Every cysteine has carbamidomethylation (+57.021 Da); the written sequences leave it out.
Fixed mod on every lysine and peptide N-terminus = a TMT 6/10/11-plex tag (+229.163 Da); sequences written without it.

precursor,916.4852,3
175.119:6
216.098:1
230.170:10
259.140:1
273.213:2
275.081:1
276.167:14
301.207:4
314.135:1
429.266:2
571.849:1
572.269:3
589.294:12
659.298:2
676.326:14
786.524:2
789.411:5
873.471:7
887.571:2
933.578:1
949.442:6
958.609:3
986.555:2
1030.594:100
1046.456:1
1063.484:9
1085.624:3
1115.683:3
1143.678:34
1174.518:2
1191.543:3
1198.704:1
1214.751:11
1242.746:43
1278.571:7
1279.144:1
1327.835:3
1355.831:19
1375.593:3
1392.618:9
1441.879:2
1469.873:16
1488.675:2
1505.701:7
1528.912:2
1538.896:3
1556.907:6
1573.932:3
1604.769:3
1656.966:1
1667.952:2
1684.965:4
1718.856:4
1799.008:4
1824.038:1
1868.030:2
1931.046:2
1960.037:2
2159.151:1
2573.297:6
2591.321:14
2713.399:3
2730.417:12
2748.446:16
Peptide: AQKEDIVLNSQNCISPSETR 99%
PTMs: only the fixed ones
Chemical formula: C109[13C]8H197N31[15N]2O40S
Monoisotopic mass: 2746.4325 Da
Explained intensity: 81%
Bonds covered: 16 of 19
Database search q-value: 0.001
Neutral mass: 2746.434 Da
Fragment ions:
175.119: y(1)
216.098: internal SQ
230.170: intact tag
259.140: y(2)-NH3
273.213: a(1)
275.081: internal NC
276.167: y(2)
301.207: b(1)
314.135: internal PSE
429.266: b(2)
572.269: y(5)-NH3
589.294: y(5)
659.298: y(6)-NH3
676.326: y(6)
786.524: b(3)
789.411: y(7)
949.442: y(8)
1030.594: b(5)
1046.456: y(9)-NH3
1063.484: y(9)
1115.683: a(6)
1143.678: b(6)
1174.518: y(10)-NH3
1191.543: y(10)
1214.751: a(7)
1242.746: b(7)
1278.571: y(11)
1327.835: a(8)
1355.831: b(8)
1375.593: y(12)-NH3
1392.618: y(12)
1441.879: a(9)
1469.873: b(9)
1488.675: y(13)-NH3
1505.701: y(13)
1528.912: a(10)
1538.896: b(10)-H2O
1556.907: b(10)
1604.769: y(14)
1656.966: a(11)
1667.952: b(11)-NH3
1684.965: b(11)
1799.008: b(12)
2159.151: b(15)

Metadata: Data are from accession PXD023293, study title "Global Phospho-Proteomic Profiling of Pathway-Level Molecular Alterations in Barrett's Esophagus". Taxonomy: Homo sapiens. Sample conditions: material: esophageal biopsy; multiplexed: Barrett's esophagus, paired adjacent normal and non-Barrett's control biopsies. The proteins underwent trypsin digestion. Instrument: Q Exactive HF-X. These are deconvoluted peaks, so an ion of higher charge, the precursor included, can appear at its 1+ m/z.